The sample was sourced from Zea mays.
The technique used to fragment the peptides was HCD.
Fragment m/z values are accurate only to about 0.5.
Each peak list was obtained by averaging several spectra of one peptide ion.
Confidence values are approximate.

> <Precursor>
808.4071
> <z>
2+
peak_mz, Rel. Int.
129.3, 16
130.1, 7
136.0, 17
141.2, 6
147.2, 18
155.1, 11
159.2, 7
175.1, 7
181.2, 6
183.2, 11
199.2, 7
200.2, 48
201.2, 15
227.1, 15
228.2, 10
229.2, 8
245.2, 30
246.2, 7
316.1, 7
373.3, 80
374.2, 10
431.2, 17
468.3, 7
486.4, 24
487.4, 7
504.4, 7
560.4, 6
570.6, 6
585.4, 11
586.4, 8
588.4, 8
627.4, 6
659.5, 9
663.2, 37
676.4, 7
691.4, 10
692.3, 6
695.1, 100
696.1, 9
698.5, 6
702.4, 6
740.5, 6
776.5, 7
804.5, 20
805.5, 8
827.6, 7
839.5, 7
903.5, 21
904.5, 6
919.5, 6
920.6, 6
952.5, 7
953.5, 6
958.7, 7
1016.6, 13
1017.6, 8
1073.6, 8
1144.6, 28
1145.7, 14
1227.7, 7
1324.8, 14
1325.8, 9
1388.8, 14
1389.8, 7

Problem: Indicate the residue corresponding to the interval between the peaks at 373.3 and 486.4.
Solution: That is a gap of 113.1, so it matches leucine or isoleucine (L/I) (residue mass 113.1).

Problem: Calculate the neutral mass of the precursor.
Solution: 1614.800 Da, from (m/z − 1.00728) × 2.

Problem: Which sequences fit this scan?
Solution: NIPM[+15.9949]ADMEIVLPEK
Estimated probability: 0.99

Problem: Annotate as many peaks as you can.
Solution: y1 147.2, y3 373.3, y4 486.4, y5 585.4, y6 698.5, y7 827.6, y8 958.7, y9 1073.6, y10 1144.6, y12 1388.8, y12 2+ 695.1, b2 228.2, y1-NH3 130.1, y4-H2O 468.3, a2 200.2, y3 isotope 374.2, y4 isotope 487.4, y10 isotope 1145.7, y12 isotope 1389.8